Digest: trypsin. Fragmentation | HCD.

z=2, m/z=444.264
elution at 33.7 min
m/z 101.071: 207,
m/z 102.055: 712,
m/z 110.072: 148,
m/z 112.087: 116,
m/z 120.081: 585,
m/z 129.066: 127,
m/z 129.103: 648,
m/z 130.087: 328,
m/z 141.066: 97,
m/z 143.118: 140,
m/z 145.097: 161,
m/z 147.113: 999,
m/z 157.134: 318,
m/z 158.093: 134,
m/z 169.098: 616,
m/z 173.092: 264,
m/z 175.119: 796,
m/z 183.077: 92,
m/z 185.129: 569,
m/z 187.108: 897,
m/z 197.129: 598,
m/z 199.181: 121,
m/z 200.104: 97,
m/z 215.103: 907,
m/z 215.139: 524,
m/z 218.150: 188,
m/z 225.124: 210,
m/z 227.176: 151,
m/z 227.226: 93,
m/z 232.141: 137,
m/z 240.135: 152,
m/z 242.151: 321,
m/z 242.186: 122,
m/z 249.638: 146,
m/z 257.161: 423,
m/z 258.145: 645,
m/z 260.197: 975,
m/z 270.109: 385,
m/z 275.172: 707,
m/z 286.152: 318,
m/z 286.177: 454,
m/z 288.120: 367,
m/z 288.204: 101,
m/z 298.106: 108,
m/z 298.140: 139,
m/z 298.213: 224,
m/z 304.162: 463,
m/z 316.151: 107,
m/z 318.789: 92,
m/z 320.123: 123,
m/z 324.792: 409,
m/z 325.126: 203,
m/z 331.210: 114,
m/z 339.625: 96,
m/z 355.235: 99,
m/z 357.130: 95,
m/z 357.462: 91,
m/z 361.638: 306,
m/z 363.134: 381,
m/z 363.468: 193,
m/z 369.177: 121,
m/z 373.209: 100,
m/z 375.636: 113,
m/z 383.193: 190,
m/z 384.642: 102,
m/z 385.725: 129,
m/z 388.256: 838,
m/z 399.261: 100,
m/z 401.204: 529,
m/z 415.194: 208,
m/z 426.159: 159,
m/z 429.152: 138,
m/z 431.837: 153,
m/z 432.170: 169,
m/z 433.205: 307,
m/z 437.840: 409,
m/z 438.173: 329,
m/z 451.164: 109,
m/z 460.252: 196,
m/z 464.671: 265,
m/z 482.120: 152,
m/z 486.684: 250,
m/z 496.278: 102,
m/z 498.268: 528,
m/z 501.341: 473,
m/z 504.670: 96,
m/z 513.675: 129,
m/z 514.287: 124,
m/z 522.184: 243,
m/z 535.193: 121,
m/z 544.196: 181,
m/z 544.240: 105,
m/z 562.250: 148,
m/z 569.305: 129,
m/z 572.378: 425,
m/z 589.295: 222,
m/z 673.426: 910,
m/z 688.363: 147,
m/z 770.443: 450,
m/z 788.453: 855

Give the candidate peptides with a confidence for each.
VDTAIIQK
Match confidence: 99%

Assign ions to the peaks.
y1+ 147.113; y6+ 673.426; b2+ 215.103; a2+ 187.108; y7+ 788.453; y3+ 388.256; y2+ 275.172; y1-H2O+ 129.103; y2-NH3+ 258.145; int(DTAI) 401.204; y4+ 501.341; int(TAI) 286.177; y7-H2O+ 770.443; y5+ 572.378; y2-H2O+ 257.161; int(DTA-H2O) 270.109; int(DTA) 288.120; y1-NH3+ 130.087; int(AII) 298.213; immonium Q 101.071; b3-H2O+ 298.140; y7-H2O++ 385.725; b4-H2O+ 369.177; b3+ 316.151; int(TAII) 399.261; int(IIQ) 355.235